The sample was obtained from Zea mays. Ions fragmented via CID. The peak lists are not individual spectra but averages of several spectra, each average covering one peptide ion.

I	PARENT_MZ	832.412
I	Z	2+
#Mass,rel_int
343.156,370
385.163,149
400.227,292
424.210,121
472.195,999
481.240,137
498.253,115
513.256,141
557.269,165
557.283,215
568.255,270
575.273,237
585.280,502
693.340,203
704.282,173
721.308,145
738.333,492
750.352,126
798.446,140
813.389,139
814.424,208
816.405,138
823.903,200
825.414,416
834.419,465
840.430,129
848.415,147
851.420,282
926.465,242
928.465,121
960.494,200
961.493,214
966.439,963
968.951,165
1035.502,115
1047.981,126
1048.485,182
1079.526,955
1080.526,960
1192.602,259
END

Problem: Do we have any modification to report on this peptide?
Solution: Negative.

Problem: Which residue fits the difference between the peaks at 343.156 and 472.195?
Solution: The gap equals 129.039 and corresponds to glutamate (E), which has a residue mass of 129.043.

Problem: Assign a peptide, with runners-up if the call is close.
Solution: DLNEILDLYENGQK (0.99)

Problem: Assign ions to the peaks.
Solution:
b3: 343.156
b4: 472.195
y5-H2O: 557.269
a5: 557.283
b5-NH3: 568.255
y5: 575.273
b5: 585.280
y6-NH3: 721.308
y6: 738.333
b7: 813.389
prec-NH3++: 823.903
y7: 851.420
b8: 926.465
y8: 966.439
y9: 1079.526
y9 13C: 1080.526
y10: 1192.602

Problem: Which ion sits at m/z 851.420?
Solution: The m/z 851.420 peak is y7, meaning the last 7 residues (LYENGQK), charge 1+.

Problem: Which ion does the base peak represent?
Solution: m/z 472.195, ion b4, the first 4 residues (DLNE), charge 1+.